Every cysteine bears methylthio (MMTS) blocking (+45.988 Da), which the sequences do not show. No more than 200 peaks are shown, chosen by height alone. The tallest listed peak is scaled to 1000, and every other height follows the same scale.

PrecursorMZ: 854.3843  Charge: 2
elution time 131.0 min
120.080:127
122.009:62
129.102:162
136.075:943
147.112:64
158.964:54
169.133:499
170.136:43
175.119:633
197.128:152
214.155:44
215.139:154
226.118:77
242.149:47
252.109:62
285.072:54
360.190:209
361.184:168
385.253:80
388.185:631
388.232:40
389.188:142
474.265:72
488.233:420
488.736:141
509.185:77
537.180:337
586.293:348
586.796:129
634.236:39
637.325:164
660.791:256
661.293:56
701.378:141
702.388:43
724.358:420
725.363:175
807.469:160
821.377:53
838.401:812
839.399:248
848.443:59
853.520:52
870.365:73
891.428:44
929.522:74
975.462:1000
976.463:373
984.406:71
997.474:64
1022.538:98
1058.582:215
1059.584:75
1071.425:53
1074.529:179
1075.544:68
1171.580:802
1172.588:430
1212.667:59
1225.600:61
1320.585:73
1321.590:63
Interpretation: [Gln->pyro-Glu]-QLYCPVHNSYLADR
Est. probability: 99%
Molecular formula: C75H110N20O22S2
Backbone bonds with an ion: 10 of 13
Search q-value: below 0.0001
Source protein: Methionine--tRNA ligase, cytoplasmic (MES1, P00958)
Protein positions: 318-331
Organism: Saccharomyces cerevisiae
Precursor neutral mass: 1706.754 Da
Stretches of unproven order: Q1-Y3, A12-D13
Fragment annotation: [(136.075, "immonium Y"), (175.119, "y1"), (197.128, "a2"), (252.109, "int. HN"), (360.190, "a3"), (361.184, "y3"), (388.185, "b3"), (389.188, "b3 iso1"), (474.265, "y4"), (488.233, "y8++"), (488.736, "y8++ iso1"), (509.185, "a4"), (537.180, "b4"), (586.293, "y10++"), (586.796, "y10++ iso1"), (634.236, "b5"), (637.325, "y5"), (660.791, "y11++"), (661.293, "y11++ iso1"), (724.358, "y6"), (725.363, "y6 iso1"), (821.377, "y7-NH3"), (838.401, "y7"), (839.399, "y7 iso1"), (870.365, "b7"), (975.462, "y8"), (976.463, "y8 iso1"), (984.406, "b8"), (1071.425, "b9"), (1074.529, "y9"), (1171.580, "y10"), (1172.588, "y10 iso1"), (1320.585, "y11"), (1321.590, "y11 iso1")]

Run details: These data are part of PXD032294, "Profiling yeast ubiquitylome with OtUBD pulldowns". This sample is of Saccharomyces cerevisiae origin. Sample details: material: whole cell lysate, affinity pulldown eluate; medium: YPD; time: mid-exponential phase. Protease for the digest: trypsin. Measured on Q Exactive.